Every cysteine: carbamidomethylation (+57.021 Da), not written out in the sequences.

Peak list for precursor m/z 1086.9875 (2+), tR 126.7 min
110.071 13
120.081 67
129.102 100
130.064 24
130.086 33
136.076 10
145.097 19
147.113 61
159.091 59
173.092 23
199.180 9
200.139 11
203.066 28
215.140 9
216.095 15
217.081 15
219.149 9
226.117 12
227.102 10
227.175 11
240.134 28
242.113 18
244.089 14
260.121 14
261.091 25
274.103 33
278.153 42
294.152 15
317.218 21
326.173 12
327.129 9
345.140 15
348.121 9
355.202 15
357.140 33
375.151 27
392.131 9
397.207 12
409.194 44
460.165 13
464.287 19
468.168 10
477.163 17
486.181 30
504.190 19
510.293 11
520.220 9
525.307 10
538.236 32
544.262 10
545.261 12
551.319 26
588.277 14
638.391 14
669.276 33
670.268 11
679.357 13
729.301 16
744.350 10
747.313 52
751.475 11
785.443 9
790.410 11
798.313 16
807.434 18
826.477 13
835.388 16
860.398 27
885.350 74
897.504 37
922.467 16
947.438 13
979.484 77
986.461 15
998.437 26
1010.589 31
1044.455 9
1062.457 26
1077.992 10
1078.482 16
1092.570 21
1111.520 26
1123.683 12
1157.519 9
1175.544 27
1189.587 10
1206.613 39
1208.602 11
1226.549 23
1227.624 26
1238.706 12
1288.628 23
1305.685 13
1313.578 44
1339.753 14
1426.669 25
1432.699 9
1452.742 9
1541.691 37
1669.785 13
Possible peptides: {"SDATEKDLSDLISEMEMMK": 0.99}
PTMs: none
Formula: C88H149N21O36S3
Matched intensity: 55%
Observed mass: 2171.960 Da
Assigned peaks:
129.102  y1-18
130.086  y1-17
145.097  internal AT-28
147.113  y1
173.092  internal AT
199.180  internal LI-28
203.066  b2
217.081  internal SE
227.175  internal LI
261.091  internal EM
274.103  b3
278.153  y2
348.121  internal SEM
357.140  b4-18
375.151  b4
392.131  internal MEM
409.194  y3
477.163  internal SEME
486.181  b5-18
504.190  b5
520.220  y4-18
538.236  y4
588.277  b11^2
669.276  y5
729.301  b7-18
747.313  b7
798.313  y6
835.388  y14^2
860.398  b8
885.350  y7
947.438  b9
998.437  y8
1044.455  b10-18
1062.457  b10
1077.992  precursor-18^2
1078.482  precursor-17^2
1111.520  y9
1175.544  b11
1226.549  y10
1288.628  b12
1313.578  y11
1426.669  y12
1541.691  y13
1669.785  y14

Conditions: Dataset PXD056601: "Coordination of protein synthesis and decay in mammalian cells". Biological source: Mus musculus. Protein digestion was performed with trypsin. Instrument used: Orbitrap Exploris 480. Fragmentation used: HCD.